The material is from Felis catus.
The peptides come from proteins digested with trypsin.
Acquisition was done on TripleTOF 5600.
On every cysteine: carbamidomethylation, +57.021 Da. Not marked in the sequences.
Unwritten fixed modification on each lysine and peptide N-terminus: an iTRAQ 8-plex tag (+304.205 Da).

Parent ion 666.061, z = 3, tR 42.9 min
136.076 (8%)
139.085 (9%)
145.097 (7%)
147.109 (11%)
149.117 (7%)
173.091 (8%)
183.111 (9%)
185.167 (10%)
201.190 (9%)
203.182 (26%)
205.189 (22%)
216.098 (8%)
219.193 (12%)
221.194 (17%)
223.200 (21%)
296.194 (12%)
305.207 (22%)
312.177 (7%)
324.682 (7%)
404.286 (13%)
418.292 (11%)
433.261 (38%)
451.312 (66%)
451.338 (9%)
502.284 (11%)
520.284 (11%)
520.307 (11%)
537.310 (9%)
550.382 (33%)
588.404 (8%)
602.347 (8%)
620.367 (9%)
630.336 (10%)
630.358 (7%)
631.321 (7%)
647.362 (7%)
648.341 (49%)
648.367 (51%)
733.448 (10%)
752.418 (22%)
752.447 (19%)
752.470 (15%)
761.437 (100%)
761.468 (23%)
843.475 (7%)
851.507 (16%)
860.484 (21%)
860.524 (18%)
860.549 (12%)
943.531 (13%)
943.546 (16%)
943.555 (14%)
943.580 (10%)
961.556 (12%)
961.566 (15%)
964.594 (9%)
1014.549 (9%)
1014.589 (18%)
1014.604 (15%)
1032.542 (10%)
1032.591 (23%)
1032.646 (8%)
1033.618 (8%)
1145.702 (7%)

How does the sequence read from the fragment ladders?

The 3+ precursor at m/z 666.061 corresponds to a neutral mass of 1995.161 Da.

y ladder from the C-terminus, baseline water + proton = 19.018:
y1 451.312: +432.294 = K(+304.21)
y2 550.382: +99.070 = V
y4 752.447: +202.065 = a mass that would fit A + M, or D + S
y5 851.507: +99.060 = V
y6 964.594: +113.087 = L/I
From the end of the y ladder to the whole peptide (MH+): 1031.57 = a stretch of undetermined residues

b series, read from the N-terminus, beginning at a proton (1.007):
b2 520.307: +519.300 = a mass that would fit N + T, or Q + S, after taking off the terminal +304.21
b3 648.367: +128.060 = Q
b4 761.437: +113.070 = L/I
b5 860.524: +99.087 = V
b6 961.566: +101.042 = T
b7 1032.591: +71.025 = A

Together the steps give [519.300 Da]QLVTALV[202.065 Da]VK, with each open stretch written as its mass. Each L may be isoleucine.

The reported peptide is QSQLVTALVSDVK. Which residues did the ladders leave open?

The gap of 519.300 is [+304.2054]-QS, calculated 519.296.
The gap of 202.065 is SD, calculated 202.059.
Calculated mass 1995.183 Da; observed 1995.161 Da.

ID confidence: 99%
Marked peaks: int(TA-CO) (145.097), int(TA) (173.091), int(SQ) (216.098), y1 (451.312), b2-H2O (502.284), b2 (520.307), y2 (550.382), a3 (620.367), b3-H2O (630.358), b3 (648.367), a4 (733.448), y4 (752.447), b4 (761.437), b5-NH3 (843.475), y5 (851.507), b5 (860.524), b6-H2O (943.555), b6 (961.566), y6 (964.594), b7-H2O (1014.589), b7 (1032.591), b8 (1145.702)